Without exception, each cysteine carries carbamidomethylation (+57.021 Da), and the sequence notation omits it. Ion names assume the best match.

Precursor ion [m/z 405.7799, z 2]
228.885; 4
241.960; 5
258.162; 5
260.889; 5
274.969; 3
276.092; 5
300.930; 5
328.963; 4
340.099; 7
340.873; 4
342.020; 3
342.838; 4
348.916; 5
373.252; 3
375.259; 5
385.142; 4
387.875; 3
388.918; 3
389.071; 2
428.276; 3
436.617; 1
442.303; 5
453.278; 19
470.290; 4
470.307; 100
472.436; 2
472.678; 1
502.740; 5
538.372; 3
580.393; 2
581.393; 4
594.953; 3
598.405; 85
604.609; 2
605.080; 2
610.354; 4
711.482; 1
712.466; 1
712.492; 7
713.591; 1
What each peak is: y3 = 373.252; y4-17 = 453.278; y4 = 470.307; y5 = 598.405; y6 = 711.482
Putative peptide: VIKPVVR
Estimated confidence: 95%
Formula: C38H71N11O8 | Theoretical neutral mass: 809.5487 Da | Mass error: -4.3 ppm | Share of listed intensity explained: 62% | Backbone bonds with an ion: 4 of 6 | Protein: Aryl-alcohol dehydrogenase (CCNA_02479, A0A0H3C967) | Observed mass: 809.545 Da | Order not fixed by the main ion series: V5-R7

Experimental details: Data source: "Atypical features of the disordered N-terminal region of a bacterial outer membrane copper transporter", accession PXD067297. The biological source of the sample is Caulobacter vibrioides NA1000. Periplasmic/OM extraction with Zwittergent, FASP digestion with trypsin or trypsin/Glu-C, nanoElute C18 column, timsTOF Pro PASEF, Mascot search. Sample details: strain: NA1000; medium: PYE. Peptides were generated by digestion with trypsin. Instrument for these spectra: timsTOF Pro.